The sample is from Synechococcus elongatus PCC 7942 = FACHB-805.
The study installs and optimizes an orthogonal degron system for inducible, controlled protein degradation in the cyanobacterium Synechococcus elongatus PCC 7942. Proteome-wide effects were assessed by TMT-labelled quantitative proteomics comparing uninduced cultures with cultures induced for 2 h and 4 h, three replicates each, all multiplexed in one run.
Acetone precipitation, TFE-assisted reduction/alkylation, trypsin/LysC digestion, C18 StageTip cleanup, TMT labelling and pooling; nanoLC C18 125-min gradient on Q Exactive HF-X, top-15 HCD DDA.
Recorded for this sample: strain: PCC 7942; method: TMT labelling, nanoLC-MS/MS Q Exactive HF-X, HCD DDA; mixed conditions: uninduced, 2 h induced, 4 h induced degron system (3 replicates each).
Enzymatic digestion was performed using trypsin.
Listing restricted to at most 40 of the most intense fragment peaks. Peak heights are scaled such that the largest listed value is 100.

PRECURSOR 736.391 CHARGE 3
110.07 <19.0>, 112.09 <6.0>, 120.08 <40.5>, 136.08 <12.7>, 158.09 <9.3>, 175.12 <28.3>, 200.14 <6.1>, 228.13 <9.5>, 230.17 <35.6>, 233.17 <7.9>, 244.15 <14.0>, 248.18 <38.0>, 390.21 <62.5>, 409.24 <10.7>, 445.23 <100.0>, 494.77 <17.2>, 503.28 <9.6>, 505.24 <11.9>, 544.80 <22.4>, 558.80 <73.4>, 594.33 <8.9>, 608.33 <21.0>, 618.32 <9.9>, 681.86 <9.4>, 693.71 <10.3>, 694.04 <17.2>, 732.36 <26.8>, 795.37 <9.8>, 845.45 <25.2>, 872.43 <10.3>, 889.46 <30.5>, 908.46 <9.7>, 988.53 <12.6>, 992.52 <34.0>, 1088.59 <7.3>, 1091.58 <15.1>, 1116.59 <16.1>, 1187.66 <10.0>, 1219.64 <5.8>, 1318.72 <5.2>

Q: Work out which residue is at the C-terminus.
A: Arginine [R].

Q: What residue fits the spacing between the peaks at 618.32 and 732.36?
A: Between the peaks lies a gap of 114.04, matching asparagine (N), for which the residue mass is 114.04.

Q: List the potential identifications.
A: (+229.16)-RTGETDVQVFLNLDGTGR
Match confidence: near certain

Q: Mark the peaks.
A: 112.09 is immonium R-NH3, 120.08 is immonium F, 158.09 is y1-NH3, 175.12 is y1, 200.14 is int. VQ-CO, 228.13 is int. VQ, 230.17 is whole tag, 390.21 is y4, 445.23 is b6^2, 494.77 is b7^2, 505.24 is y5, 558.80 is b8^2, 608.33 is b9^2, 618.32 is y6, 681.86 is b10^2, 732.36 is y7, 845.45 is y8, 872.43 is b6-NH3, 889.46 is b6, 988.53 is b7, 992.52 is y9, 1088.59 is a8, 1091.58 is y10, 1116.59 is b8, 1219.64 is y11, 1318.72 is y12

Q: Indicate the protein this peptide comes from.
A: Imidazoleglycerol-phosphate dehydratase (hisB, Q31S12), residues 23 to 40.